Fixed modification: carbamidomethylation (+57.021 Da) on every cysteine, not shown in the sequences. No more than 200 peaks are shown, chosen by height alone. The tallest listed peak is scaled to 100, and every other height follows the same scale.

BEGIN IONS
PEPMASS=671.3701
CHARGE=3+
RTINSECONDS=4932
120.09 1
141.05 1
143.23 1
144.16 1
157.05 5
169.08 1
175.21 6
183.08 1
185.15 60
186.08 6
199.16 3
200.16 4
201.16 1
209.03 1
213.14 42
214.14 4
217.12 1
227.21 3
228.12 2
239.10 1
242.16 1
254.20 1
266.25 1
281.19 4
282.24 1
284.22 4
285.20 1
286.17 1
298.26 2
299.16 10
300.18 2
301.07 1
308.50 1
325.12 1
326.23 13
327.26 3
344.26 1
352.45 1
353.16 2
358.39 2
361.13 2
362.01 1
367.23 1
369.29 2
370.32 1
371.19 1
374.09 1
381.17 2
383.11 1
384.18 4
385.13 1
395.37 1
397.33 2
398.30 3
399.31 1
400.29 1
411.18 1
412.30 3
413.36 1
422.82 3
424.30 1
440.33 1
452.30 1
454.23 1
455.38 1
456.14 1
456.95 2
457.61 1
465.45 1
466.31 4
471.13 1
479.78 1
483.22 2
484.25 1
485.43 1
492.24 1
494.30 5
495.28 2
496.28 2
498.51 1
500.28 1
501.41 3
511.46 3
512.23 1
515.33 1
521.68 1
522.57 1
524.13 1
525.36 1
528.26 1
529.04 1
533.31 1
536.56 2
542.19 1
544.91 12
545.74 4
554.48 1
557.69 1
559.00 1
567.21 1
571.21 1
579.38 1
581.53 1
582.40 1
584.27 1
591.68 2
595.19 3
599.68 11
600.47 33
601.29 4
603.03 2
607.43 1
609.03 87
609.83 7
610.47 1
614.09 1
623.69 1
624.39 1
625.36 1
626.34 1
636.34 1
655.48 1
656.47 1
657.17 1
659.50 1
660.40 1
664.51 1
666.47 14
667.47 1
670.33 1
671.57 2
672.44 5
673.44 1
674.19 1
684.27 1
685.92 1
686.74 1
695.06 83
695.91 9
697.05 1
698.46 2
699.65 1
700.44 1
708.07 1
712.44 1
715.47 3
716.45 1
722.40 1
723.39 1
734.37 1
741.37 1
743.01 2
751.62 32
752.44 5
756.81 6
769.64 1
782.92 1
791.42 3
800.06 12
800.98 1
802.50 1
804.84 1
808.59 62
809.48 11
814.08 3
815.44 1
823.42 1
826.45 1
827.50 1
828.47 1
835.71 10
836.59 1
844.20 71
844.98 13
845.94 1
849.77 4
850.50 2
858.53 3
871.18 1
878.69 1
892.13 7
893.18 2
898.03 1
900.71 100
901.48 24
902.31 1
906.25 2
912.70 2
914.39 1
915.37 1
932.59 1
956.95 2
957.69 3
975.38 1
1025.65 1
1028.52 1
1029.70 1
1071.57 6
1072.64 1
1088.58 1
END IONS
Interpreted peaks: 175.21 [y1], 361.13 [y3], 715.47 [y6], 544.91 [y9++], 609.03 [y10++], 666.47 [y11++], 695.06 [y12++], 751.62 [y13++], 808.59 [y14++], 900.71 [y16++], 956.95 [y17++], 213.14 [b2], 326.23 [b3], 157.05 [y1-H2O], 599.68 [y10-H2O++], 494.30 [b5-NH3], 185.15 [a2], 298.26 [a3], 844.20 [y15++ or y7], 495.28 [b5-NH3 isotope], 716.45 [y6 isotope]
Sequence: VILANLGDQPFEVVRGER
Confidence in the match: 99%
Alternatives: n/a
Mods: none; Calculated mass: 2011.0851 Da; Mass error: +1.7 ppm; Bond coverage: 12 of 17; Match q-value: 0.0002; Residues whose order the peaks leave open: P10-E12, V13-R15, G16-E17

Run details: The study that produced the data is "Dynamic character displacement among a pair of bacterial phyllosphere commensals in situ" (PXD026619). Species in the dataset: Rhizobium sp. Leaf68 and Sphingomonas sp. Leaf257. Enzymatic digestion was performed using trypsin. Instrument: Orbitrap Fusion; fragmentation: HCD. MS2 resolution: low (0.5 m/z tolerance).